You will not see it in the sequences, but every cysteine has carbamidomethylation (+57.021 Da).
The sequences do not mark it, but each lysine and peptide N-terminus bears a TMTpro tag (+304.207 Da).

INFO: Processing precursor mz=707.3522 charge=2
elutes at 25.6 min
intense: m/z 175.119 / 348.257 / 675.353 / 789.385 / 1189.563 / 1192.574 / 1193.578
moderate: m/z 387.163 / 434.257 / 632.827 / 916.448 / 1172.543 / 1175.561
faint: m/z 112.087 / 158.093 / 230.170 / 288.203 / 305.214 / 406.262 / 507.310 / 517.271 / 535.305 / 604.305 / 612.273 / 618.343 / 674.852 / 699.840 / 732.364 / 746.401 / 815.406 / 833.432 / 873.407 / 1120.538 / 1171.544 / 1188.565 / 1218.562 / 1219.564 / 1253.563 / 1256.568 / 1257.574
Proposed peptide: ETM[Oxidation]QSLNDR, 0.99
Mods: oxidation on M3; Formula: C50[13C]7H97N15[15N]2O22S; Theoretical neutral mass: 1412.6890 Da; Precursor mass error: +0.6 ppm; Order not fixed by the main ion series: L6-D8
Ion assignments:
mz,ion
112.087,immonium R-17
158.093,y1-17
175.119,y1
305.214,tag ion
387.163,y3-17
406.262,a1
434.257,b1
507.310,a2
517.271,y4
535.305,b2
604.305,y5
618.343,b3-64
675.353,precursor-64^2
732.364,y6
746.401,b4-64
815.406,y7-64
833.432,b5-64
916.448,y8-64

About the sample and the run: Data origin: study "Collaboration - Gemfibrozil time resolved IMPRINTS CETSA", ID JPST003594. Material from Homo sapiens was analysed. Sample conditions: strain: PC3; fraction: 18. The proteins had been digested by trypsin. Run on Q Exactive, fragmented with HCD.